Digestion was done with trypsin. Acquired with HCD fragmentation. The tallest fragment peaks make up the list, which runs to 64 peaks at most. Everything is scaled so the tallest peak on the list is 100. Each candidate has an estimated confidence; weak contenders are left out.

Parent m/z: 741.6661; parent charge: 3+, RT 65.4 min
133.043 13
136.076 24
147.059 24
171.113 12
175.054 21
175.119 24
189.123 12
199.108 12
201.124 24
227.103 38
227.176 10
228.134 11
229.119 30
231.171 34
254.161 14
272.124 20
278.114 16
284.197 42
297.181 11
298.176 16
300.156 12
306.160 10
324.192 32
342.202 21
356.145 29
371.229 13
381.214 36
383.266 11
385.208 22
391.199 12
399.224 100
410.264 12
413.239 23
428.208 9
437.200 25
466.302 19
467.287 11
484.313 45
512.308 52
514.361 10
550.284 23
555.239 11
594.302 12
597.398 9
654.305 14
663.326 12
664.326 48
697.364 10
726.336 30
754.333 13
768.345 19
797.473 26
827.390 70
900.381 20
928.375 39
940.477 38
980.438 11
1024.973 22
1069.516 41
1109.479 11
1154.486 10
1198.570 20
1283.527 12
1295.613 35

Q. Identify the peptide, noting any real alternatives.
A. [Carbamyl]-MPRPENC[Carbamidomethyl]PEELYNIMMR
Confidence: almost certain, 99%

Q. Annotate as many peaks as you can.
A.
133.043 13 immonium C(cam)
136.076 24 immonium Y
147.059 24 a1
171.113 12 none
175.054 21 b1
175.119 24 y1
189.123 12 none
199.108 12 none
201.124 24 none
227.103 38 none
227.176 10 none
228.134 11 none
229.119 30 none
231.171 34 none
254.161 14 none
272.124 20 none
278.114 16 none
284.197 42 none
297.181 11 none
298.176 16 none
300.156 12 none
306.160 10 y2
324.192 32 none
342.202 21 none
356.145 29 internal-PEE
371.229 13 none
381.214 36 none
383.266 11 none
385.208 22 none
391.199 12 internal-LYN
399.224 100 none
410.264 12 none
413.239 23 none
428.208 9 b3
437.200 25 y3
466.302 19 none
467.287 11 none
484.313 45 none
512.308 52 none
514.361 10 none
550.284 23 y4
555.239 11 none
594.302 12 internal-PRPEN
597.398 9 none
654.305 14 b5
663.326 12 none
664.326 48 y5
697.364 10 none
726.336 30 none
754.333 13 internal-PRPENC[Carbamidomethyl]
768.345 19 b6
797.473 26 none
827.390 70 y6
900.381 20 a7
928.375 39 b7
940.477 38 y7
980.438 11 none
1024.973 22 y16++
1069.516 41 y8
1109.479 11 none
1154.486 10 b9
1198.570 20 y9
1283.527 12 b10
1295.613 35 y10

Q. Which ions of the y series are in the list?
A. y1, y2, y3, y4, y5, y6, y7, y8, y9, y10 and y16.

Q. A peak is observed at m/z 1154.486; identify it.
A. The annotation at m/z 1154.486 is b9, which stands for the first 9 residues (MPRPENCPE), charge 1+.

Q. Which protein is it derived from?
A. Tyrosine-protein kinase HCK (HCK, P08631), residues 476 to 492.